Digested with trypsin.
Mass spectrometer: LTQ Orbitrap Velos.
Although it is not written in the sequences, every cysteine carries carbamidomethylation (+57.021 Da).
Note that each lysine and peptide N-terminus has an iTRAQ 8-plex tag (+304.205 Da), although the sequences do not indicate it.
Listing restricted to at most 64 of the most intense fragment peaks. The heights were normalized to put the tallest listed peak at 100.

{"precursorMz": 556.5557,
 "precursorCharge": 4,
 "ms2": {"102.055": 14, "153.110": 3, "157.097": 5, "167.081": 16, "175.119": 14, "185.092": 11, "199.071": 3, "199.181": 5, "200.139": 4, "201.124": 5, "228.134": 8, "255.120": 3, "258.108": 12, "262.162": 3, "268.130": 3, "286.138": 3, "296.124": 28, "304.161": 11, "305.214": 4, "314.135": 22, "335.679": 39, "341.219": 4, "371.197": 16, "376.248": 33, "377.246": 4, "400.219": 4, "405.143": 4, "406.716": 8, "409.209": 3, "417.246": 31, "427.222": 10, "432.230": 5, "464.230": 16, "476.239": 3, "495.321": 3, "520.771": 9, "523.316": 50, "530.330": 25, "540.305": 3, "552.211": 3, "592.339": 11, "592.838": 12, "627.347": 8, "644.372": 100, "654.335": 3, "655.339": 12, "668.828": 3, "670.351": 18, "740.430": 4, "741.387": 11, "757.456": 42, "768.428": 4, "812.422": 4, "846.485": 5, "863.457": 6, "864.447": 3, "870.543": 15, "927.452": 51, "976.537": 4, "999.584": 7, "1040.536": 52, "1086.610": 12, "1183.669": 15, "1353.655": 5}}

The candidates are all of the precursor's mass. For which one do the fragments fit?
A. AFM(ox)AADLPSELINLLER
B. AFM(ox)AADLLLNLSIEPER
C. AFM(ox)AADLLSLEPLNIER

A (AFM(ox)AADLPSELINLLER). Ion types: b and y; matched: 19 for A, 11 for B and 13 for C.

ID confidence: 99%
Peak assignments: {"y1": 175.119, "y2": 304.161, "y3": 417.246, "y4": 530.330, "y5": 644.372, "y6": 757.456, "y7": 870.543, "y8": 999.584, "y9": 1086.610, "y10": 1183.669, "y10++": 592.339, "b1": 376.248, "b2": 523.316, "b3": 670.351, "b4": 741.387, "b5": 812.422, "b6": 927.452, "b7": 1040.536, "b10": 1353.655, "y3-NH3": 400.219, "y5-NH3": 627.347, "y6-NH3": 740.430, "y14-H2O++": 768.428, "b6-CH4SO": 863.457, "b7-CH4SO": 976.537, "a2": 495.321, "int(PS-CO)": 157.097, "int(PS-H2O)": 167.081, "int(PS)": 185.092, "int(IN-CO)": 200.139, "int(IN)": 228.134, "int(AAD)": 258.108, "int(PSE-H2O)": 296.124, "int(PSE)": 314.135, "int(LIN)": 341.219, "int(M(ox)AAD)": 405.143, "int(PSELI)": 540.305, "imm E": 102.055, "intact tag": 305.214, "y10++ isotope": 592.838}